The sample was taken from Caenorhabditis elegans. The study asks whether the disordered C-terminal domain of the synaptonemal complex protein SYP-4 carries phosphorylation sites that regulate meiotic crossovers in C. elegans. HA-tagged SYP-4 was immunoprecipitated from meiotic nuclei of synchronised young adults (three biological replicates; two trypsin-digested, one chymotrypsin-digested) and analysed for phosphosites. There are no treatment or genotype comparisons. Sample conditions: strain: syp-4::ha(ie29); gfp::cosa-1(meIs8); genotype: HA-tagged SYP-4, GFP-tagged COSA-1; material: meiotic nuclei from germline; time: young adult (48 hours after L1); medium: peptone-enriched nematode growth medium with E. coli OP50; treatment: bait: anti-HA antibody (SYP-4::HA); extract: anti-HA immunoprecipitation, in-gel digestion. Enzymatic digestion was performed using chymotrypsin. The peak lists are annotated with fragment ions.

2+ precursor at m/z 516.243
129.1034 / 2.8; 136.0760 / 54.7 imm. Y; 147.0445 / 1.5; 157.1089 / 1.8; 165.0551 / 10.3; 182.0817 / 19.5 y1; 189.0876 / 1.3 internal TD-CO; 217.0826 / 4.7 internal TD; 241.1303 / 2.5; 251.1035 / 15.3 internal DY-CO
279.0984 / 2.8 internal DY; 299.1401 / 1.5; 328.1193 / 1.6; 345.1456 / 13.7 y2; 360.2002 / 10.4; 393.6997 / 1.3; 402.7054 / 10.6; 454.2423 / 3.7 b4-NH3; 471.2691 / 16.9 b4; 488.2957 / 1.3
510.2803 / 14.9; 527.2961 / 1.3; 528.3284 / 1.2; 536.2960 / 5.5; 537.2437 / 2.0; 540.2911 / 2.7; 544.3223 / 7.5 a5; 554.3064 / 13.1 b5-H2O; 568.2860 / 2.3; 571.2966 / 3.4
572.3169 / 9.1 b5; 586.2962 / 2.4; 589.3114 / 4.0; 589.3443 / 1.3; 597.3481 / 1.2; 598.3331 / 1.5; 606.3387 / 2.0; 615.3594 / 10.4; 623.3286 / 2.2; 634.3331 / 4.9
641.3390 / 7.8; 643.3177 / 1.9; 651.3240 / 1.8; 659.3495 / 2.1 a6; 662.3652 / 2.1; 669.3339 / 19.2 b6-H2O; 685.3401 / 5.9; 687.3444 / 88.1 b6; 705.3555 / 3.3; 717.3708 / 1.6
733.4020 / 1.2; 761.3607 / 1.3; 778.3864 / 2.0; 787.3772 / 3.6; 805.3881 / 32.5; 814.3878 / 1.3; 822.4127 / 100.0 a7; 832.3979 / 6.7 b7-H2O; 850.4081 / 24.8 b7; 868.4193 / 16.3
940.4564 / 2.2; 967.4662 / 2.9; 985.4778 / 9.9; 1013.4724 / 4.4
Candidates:
#1 REGKTDYY: 0.99
Formula: C45H66N12O16; Explained intensity: 66%; Bond coverage: 4 of 7; Taxon: Caenorhabditis elegans; Precursor neutral mass: 1030.471 Da; Residues the ladder does not order: R1-K4